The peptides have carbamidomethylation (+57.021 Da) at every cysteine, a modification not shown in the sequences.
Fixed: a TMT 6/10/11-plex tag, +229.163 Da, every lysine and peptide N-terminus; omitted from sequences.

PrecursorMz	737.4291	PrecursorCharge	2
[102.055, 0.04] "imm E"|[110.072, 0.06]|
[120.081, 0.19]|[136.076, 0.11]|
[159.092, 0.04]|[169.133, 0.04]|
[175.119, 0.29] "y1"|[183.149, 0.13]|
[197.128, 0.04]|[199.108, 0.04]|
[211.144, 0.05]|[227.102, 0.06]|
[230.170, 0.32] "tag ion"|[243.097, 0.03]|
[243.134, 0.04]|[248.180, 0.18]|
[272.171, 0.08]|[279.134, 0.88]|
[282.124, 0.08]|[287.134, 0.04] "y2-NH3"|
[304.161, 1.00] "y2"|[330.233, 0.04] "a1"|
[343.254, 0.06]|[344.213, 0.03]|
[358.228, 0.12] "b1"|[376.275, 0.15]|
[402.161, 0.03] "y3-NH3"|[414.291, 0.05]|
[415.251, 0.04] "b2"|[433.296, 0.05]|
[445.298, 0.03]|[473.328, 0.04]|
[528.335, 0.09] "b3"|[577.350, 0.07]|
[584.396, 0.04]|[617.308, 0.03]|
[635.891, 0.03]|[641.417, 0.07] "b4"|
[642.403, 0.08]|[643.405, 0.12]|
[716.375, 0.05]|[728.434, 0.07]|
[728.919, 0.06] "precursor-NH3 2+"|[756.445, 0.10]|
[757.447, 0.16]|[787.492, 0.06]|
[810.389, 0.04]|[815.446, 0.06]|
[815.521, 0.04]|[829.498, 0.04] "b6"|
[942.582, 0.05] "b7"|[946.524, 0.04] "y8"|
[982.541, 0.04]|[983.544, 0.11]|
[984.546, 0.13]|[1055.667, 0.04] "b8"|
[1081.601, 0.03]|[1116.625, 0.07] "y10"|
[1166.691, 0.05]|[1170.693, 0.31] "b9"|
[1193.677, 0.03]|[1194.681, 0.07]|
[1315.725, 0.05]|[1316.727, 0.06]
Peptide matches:
- QGLLSTLLDER (prob. 0.99)
Modifications: only the fixed ones
Molecular formula: C61[13C]4H113N16[15N]O21
Share of listed intensity explained: 40%

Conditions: Taxonomy: Oceanidesulfovibrio marinus. Recorded for this sample: run type: fraction series; strain: CS1; material: cells. Digested with trypsin. MS2 spectra: HCD, acquired on Q Exactive Plus.